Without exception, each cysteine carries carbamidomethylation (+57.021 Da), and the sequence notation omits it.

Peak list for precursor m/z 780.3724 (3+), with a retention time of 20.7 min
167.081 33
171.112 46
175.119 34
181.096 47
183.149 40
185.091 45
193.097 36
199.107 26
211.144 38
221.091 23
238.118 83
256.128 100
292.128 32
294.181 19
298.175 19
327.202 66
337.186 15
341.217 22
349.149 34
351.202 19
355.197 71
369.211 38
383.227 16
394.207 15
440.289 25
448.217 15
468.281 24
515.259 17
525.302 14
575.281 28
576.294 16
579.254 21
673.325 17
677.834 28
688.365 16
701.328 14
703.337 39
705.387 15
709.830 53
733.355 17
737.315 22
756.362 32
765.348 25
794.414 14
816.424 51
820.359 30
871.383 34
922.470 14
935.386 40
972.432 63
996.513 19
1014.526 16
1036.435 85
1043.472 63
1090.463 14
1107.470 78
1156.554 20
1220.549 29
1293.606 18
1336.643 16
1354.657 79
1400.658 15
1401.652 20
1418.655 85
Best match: not identified
Precursor neutral mass: 2338.095 Da

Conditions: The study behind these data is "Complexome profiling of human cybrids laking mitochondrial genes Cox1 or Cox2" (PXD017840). Biological source: Homo sapiens. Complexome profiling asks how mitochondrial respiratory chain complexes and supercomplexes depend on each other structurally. Sample details: run type: fraction series; strain: 143B osteosarcoma-derived cybrid; genotype: lacking mitochondrial MT-CO2 (Cox2); extract: blue-native gel slice, in-gel tryptic digest; fraction: 30. The peptides result from digestion with trypsin. Tandem mass spectra were obtained on Q Exactive by means of HCD fragmentation.